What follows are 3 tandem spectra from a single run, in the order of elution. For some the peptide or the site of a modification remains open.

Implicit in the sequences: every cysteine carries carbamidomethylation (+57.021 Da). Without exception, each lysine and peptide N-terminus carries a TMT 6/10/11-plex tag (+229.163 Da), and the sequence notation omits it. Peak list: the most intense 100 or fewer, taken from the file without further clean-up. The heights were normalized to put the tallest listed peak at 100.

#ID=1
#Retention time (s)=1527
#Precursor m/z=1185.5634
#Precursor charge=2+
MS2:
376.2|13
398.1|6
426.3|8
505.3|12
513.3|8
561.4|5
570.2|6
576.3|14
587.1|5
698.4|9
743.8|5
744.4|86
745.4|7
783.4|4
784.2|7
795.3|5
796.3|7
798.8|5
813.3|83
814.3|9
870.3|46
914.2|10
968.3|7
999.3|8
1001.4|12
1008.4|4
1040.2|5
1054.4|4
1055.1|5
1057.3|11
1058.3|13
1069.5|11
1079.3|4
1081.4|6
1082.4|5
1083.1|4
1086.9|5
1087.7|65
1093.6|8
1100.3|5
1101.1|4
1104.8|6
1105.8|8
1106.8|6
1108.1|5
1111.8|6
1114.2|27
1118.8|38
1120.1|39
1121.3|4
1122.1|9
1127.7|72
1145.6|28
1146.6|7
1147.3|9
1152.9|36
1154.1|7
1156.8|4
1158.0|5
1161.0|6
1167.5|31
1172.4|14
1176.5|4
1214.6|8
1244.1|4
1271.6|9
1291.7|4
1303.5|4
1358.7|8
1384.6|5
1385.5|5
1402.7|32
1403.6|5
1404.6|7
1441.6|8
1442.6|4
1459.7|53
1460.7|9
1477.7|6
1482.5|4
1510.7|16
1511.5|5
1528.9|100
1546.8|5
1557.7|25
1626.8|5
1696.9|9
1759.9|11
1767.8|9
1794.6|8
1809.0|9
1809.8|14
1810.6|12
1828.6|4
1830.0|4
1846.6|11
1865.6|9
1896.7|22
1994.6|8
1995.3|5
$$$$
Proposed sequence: PVSGQDTSGNTEGS[+79.9663]PAAEK
Est. probability: 0.99
Share of listed intensity explained: 43%; From protein: Chloride channel CLIC-like protein 1 (CLCC1, Q96S66); Neutral mass: 2369.112 Da; Order taken from the database: P1-V2, T7-S8, T11-E12, G13-S14, P15-A16
Identified fragments: 376.2 y1 | 398.1 a2 | 426.3 b2 | 505.3 y2 | 513.3 b3 | 570.2 b4 | 576.3 y3 | 698.4 b5 | 744.4 y5 | 745.4 y5 isotope | 795.3 b6-18 | 796.3 b6-17 | 813.3 b6 | 814.3 b6 isotope | 870.3 y7-98 | 968.3 y7 | 1001.4 b8 | 1058.3 b9 | 1172.4 b10 | 1176.5 prec-18(2+) | 1214.6 y10-98 | 1271.6 y11-98 | 1358.7 y12-98 | 1384.6 b12-18 | 1385.5 b12-18 isotope | 1402.7 b12 | 1403.6 b12 isotope | 1441.6 b13-18 | 1459.7 y13-98 or b13 | 1557.7 y13 | 1759.9 y16-98 | 1767.8 b17-98 | 1794.6 b16 | 1846.6 y17-98 | 1865.6 b17 | 1896.7 b18-98

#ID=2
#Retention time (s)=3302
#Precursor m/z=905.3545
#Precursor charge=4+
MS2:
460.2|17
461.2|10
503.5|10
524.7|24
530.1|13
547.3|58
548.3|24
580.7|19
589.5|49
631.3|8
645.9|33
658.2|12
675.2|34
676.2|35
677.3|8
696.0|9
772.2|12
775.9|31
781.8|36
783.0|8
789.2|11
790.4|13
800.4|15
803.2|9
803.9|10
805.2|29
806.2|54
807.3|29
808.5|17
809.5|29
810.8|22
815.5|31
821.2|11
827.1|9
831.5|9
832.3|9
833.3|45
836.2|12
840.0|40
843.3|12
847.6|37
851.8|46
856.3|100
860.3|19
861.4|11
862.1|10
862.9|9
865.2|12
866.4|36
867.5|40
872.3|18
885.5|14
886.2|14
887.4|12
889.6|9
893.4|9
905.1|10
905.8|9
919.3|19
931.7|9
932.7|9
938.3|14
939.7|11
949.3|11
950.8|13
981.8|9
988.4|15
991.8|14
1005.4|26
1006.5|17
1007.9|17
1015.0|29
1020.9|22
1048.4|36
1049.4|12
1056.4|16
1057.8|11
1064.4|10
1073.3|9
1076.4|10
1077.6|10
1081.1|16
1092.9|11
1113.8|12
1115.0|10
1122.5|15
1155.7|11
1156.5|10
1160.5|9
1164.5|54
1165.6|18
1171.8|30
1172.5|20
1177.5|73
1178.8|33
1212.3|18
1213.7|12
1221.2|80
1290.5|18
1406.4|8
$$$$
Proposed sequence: ADMEENEEIS[+79.9663]S[+79.9663]DEEETNVTAQAMQSNN[+0.9840]GR
Est. probability: 0.65
Lower-ranked matches: ADMEENEEIS[+79.9663]S[+79.9663]DEEETNVTAQAMQSN[+0.9840]NGR (0.15); ADMEENEEIS[+79.9663]S[+79.9663]DEEETNVTAQAMQSNNGR via the M+1 peak (0.05)
The 1 Da shift has two readings: isotope or deamidation.
From protein: Importin-8 (IPO8, O15397); Neutral mass: 3617.389 Da
Identified fragments (top candidate): 461.2 y4 | 547.3 b3 | 658.2 b4-18 or y6-18 | 676.2 y6 or b4 | 805.2 b5 | 807.3 y7 | 860.3 y8-18 | 861.4 y8-18 isotope | 919.3 b6 | 1015.0 b15-98(2+) | 1048.4 b7 | 1049.4 b7 isotope | 1122.5 b17-98(2+) | 1160.5 y11-18 or b8-17 | 1171.8 b17(2+) or b18-98(2+) | 1177.5 b8 | 1221.2 b18(2+) or y21(2+) | 1290.5 b9 | 1406.4 b22(2+)

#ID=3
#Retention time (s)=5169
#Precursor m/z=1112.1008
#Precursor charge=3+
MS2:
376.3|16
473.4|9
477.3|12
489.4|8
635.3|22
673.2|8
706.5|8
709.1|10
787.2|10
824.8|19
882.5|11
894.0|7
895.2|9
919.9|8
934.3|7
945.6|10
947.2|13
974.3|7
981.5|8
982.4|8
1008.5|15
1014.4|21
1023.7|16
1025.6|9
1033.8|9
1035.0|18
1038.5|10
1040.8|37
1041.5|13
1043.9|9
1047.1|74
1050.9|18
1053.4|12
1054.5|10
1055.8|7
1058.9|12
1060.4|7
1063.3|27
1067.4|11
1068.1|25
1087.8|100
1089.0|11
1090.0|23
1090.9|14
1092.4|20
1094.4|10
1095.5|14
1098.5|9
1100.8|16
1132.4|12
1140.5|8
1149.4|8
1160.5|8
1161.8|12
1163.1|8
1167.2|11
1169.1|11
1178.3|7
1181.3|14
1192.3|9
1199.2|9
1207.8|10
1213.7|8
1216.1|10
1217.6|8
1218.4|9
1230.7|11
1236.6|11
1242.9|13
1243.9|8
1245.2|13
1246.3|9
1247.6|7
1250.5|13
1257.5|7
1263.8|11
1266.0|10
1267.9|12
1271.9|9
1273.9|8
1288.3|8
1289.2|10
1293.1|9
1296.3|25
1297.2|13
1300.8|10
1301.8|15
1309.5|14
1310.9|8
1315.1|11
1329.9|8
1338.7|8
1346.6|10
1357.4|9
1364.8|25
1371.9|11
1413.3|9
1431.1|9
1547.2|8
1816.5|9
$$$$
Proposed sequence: ALDIS[+79.9663]LS[+79.9663]S[+79.9663]GEEDEGDEEDS[+79.9663]TAGTTK
Est. probability: 0.50
Lower-ranked matches: ALDIS[+79.9663]LS[+79.9663]S[+79.9663]GEEDEGDEEDST[+79.9663]AGTTK (0.30)
The doubt is over which residue is modified.
Neutral mass: 3333.281 Da
Identified fragments (top candidate): 376.3 y1 | 477.3 y2 | 706.5 y5 | 824.8 b6-98 or y13(2+) | 882.5 y14(2+) | 945.6 b15-98(2+) | 947.2 y15(2+) | 1132.4 b18-98(2+) | 1181.3 b18(2+) | 1263.8 y20(2+) | 1301.8 b21-98(2+) | 1315.1 b20(2+) | 1364.8 y11-98

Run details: Organism(s): Homo sapiens. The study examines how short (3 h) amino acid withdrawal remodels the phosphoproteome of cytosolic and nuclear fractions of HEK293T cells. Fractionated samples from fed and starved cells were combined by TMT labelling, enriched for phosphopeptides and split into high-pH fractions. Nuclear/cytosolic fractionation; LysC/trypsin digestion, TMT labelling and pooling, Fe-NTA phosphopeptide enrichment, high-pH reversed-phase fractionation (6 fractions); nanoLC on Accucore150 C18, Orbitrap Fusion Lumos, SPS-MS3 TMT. Sample conditions: strain: HEK293T; material: cells; extract: phosphopeptide enrichment (Fe-NTA); fraction: 2. For digestion, trypsin was used. Note that the data were acquired on Orbitrap Fusion Lumos with CID fragmentation. Fragment masses are of low resolution, good to about 0.5 m/z.